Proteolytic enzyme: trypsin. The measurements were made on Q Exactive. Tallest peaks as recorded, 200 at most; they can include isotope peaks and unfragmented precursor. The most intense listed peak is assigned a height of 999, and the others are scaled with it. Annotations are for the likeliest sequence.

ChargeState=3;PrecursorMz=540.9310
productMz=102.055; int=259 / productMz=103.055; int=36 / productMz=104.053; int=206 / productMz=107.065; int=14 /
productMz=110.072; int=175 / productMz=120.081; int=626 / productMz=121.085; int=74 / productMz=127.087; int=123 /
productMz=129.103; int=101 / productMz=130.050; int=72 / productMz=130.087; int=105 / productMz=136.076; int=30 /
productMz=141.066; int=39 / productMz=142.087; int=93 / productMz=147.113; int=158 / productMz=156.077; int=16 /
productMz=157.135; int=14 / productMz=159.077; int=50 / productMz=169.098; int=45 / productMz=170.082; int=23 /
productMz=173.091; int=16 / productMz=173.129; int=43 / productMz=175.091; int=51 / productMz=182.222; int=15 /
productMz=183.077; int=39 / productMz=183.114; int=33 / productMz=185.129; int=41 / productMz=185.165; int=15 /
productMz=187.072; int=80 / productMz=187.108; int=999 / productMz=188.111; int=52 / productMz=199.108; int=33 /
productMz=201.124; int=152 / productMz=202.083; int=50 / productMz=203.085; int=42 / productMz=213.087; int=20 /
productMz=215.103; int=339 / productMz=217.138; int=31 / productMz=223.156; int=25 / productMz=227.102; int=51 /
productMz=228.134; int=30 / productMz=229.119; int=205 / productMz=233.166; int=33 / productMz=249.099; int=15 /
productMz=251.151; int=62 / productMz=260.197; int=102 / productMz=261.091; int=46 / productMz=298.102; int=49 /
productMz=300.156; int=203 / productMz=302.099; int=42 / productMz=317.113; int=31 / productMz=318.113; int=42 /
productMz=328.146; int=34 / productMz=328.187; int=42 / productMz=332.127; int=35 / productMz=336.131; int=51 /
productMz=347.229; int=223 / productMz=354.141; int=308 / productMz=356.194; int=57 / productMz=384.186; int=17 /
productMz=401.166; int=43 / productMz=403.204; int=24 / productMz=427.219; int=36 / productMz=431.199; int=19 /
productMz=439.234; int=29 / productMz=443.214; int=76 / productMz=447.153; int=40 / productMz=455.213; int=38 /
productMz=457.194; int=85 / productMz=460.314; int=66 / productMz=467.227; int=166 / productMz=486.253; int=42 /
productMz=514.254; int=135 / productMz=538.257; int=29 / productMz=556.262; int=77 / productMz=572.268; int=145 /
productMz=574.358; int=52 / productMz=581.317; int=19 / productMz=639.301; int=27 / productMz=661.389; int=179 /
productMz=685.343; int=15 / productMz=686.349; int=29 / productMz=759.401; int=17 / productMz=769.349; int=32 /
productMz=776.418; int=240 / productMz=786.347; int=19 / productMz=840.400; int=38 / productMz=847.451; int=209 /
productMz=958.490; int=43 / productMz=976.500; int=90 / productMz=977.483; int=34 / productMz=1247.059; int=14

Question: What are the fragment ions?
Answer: 102.055 E immonium | 104.053 M immonium | 129.103 y1-H2O | 130.087 y1-NH3 | 147.113 y1 | 159.077 internal DA-CO | 173.129 internal IS-CO | 175.091 internal AM-CO | 183.114 internal IS-H2O | 187.072 internal DA | 187.108 a2 | 188.111 a2 13C | 201.124 internal IS | 202.083 internal SN | 203.085 internal AM | 215.103 b2 | 228.134 internal NI | 229.119 internal LD | 260.197 y2 | 261.091 internal ME | 300.156 internal LDA | 317.113 internal DSN | 318.113 internal DAM | 328.187 b3 | 332.127 internal AME | 347.229 y3 | 431.199 internal LDAM | 443.214 b4 | 447.153 internal DAME | 460.314 y4 | 514.254 b5 | 574.358 y5 | 661.389 y6 | 776.418 y7 | 847.451 y8 | 958.490 y9-H2O | 976.500 y9

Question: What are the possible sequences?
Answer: DVLDAMEADSNISLK
Match confidence: 0.99

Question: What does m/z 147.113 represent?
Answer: The annotation at m/z 147.113 is y1, which stands for the last residue (K), charge 1+.

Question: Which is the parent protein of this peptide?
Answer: Glycerol kinase (glpK, P18157), residues 389 to 403.